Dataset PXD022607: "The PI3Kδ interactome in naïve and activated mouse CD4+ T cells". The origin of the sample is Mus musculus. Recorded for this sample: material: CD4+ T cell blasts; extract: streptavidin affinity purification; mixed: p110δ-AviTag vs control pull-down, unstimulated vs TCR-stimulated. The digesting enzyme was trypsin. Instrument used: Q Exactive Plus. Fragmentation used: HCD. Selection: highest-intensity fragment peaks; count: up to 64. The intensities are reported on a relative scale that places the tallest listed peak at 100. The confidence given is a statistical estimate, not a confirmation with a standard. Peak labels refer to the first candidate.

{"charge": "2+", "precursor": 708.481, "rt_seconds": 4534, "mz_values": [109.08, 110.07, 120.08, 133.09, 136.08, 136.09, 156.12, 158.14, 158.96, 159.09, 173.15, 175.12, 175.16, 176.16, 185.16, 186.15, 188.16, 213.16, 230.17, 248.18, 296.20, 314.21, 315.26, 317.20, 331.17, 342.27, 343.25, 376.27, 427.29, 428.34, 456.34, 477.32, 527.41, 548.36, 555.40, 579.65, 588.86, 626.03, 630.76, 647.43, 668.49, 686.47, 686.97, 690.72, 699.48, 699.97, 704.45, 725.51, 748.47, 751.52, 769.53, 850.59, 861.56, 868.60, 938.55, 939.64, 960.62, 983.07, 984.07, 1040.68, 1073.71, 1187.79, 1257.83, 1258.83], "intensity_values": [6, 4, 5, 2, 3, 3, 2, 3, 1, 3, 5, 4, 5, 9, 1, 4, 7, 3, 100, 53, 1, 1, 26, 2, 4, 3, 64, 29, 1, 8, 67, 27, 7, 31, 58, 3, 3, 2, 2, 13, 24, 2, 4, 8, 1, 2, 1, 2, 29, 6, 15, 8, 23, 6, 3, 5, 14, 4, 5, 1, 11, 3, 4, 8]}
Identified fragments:
185.16: internal LV-CO
213.16: internal LV
230.17: intact tag
296.20: internal VIT-H2O
314.21: internal VIT
315.26: a1
343.25: b1
376.27: y1
427.29: internal LVIT
428.34: a2
456.34: b2
477.32: y2
527.41: a3
548.36: y3
555.40: b3
647.43: y4
668.49: b4
699.48: precursor-H2O++
748.47: y5
751.52: b5-H2O
769.53: b5
850.59: b6-H2O
861.56: y6
868.60: b6
939.64: b7
960.62: y7
1040.68: b8
1073.71: y8
Candidates, best first: {"[TMT6plex]-LLVITVATK[TMT6plex]": "95%"}
Modifications: a TMT 6/10/11-plex tag on the N-terminus and a TMT 6/10/11-plex tag on K9; Theoretical neutral mass: 1414.9529 Da; Intensity explained: 76%; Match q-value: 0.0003; Neutral mass: 1414.947 Da; Order not fixed by the main ion series: none